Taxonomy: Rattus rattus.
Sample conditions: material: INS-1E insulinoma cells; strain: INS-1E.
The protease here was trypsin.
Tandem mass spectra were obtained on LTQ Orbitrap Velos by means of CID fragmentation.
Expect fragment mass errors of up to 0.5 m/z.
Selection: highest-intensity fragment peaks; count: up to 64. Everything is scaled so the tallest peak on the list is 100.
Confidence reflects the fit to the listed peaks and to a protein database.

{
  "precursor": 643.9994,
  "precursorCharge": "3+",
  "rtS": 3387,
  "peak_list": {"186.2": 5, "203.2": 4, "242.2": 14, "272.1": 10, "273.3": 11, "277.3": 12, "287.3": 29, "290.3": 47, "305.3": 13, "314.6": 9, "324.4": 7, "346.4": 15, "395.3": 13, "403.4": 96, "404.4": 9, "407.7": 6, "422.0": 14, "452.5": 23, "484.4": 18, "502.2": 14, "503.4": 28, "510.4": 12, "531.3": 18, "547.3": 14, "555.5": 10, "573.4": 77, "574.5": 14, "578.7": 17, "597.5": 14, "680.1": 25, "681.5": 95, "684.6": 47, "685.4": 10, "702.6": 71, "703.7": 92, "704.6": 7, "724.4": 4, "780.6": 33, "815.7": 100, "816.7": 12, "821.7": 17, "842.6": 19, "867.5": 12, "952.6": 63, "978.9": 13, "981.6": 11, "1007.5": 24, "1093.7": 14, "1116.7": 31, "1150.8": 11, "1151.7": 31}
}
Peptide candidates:
* (itraq8)-DFNVGDYIEAVLDR (secure, 99%)
Modifications: an iTRAQ 8-plex tag on the N-terminus | Matched intensity: 55% | Bonds covered: 9 of 13 | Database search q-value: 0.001 | Source protein: Glycogen phosphorylase, brain form (Pygb, P53534) | Position in protein: 257-270 | Precursor neutral mass: 1928.976 Da
Ion assignments: 273.3 is y2-NH3, 287.3 is y5²⁺, 290.3 is y2, 403.4 is y3, 404.4 is y3 13C, 484.4 is y4-H2O, 547.3 is y9²⁺, 555.5 is y5-H2O, 573.4 is y5, 574.5 is y5 13C, 681.5 is b3, 702.6 is y6, 780.6 is b4, 815.7 is y7, 816.7 is y7 13C, 952.6 is b6, 1093.7 is y9, 1150.8 is y10